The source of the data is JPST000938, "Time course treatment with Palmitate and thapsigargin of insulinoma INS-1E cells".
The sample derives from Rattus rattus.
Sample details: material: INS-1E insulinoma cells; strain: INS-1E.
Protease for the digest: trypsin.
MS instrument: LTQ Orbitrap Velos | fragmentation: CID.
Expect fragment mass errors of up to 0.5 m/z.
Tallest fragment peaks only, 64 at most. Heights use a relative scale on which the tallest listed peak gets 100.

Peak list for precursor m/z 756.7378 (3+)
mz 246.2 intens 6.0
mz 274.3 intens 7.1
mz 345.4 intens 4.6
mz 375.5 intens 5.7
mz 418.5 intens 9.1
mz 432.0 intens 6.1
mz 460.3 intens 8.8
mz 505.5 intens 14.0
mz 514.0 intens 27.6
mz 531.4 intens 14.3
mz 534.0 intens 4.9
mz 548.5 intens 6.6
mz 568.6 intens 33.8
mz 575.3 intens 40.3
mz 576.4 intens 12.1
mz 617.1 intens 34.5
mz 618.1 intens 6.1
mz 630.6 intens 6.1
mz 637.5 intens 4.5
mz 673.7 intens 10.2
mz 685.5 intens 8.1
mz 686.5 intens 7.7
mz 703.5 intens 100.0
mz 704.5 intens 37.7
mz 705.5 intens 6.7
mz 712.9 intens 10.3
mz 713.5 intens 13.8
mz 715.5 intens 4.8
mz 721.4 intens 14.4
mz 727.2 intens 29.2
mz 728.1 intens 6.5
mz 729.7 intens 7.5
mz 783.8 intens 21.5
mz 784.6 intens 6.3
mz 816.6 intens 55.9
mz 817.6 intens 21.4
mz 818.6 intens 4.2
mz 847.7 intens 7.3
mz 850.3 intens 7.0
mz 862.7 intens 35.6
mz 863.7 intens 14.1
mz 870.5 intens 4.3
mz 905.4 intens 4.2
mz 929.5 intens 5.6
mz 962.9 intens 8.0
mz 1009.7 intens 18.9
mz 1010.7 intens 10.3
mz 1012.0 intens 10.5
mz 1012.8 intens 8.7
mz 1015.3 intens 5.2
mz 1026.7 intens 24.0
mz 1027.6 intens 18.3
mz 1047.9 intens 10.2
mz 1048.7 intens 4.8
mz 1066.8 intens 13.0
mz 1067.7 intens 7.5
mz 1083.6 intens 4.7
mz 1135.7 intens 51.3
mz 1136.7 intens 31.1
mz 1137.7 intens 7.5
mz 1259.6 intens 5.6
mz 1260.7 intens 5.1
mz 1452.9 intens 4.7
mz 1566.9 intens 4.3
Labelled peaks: 418.5 b4^2 or b1, 505.5 b6^2, 630.6 y11^2, 673.7 y12^2, 685.5 y6-H2O, 703.5 y6, 704.5 y6 isotope, 783.8 b11^2, 905.4 b5-NH3, 1009.7 b6, 1010.7 b6 isotope, 1047.9 b16^2, 1259.6 y11, 1260.7 y11 isotope
Interpretation: (itraq8)-LRTC(cam)SSVTVAWLGTQER, 45%; (itraq8)-LSESPNTK(itraq8)TESPPC(cam)L, 20%
More than one peptide fits the precursor and some of the fragments.